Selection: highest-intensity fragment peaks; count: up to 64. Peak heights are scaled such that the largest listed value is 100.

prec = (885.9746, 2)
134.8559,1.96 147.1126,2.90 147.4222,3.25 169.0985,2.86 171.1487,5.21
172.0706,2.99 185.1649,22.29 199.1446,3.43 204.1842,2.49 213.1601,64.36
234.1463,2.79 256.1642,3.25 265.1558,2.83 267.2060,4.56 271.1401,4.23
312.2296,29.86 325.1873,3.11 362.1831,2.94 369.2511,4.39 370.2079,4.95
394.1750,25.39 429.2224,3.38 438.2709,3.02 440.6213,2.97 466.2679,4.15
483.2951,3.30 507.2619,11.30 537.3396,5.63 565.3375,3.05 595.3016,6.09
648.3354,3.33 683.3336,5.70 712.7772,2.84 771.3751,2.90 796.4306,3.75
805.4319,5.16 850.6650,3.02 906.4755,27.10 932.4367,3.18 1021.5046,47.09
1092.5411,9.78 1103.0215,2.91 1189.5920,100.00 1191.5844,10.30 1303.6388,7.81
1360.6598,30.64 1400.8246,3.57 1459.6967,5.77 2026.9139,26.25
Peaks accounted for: y1 +K 147.1126, y2 +S 234.1463, y3 +C(+57.02) 394.1750, y4 +I 507.2619, y7 +NAL 805.4319, y8 +T 906.4755, y9 +N(+0.98) 1021.5046, y10 +A 1092.5411, y11 +P 1189.5920, y11^2 595.3016, y12 +N 1303.6388, y13 +G 1360.6598, b2 +VL 213.1601, b3 +V 312.2296, b6-17 565.3375, a2 185.1649, internal PA 169.0985, internal VV-28 171.1487, internal GN 172.0706, internal VV 199.1446, internal VGN 271.1401, internal LVVG 369.2511, internal VVGN 370.2079
Leading candidate: VLVVGNPAN(+0.98)TNALIC(+57.02)SK [very strong, 99%]
Mods: deamidation on N9 and carbamidomethylation on C15
Formula: C76H131N21O25S
Theoretical neutral mass: 1769.9346 Da
Intensity explained: 78%
Cleavages seen: 13 of 16
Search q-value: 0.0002

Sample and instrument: Species listed for the study: Spodoptera frugiperda and Trichoplusia ni. The sample: strain: High Five; material: cells; extract: tryptic peptides, high pH reversed-phase prefractionated; method: MaxQuant Andromeda peak list, HCD FTMS. Enzyme used for proteolysis: trypsin. Charge deconvolution was applied to those fragments whose charge was readable.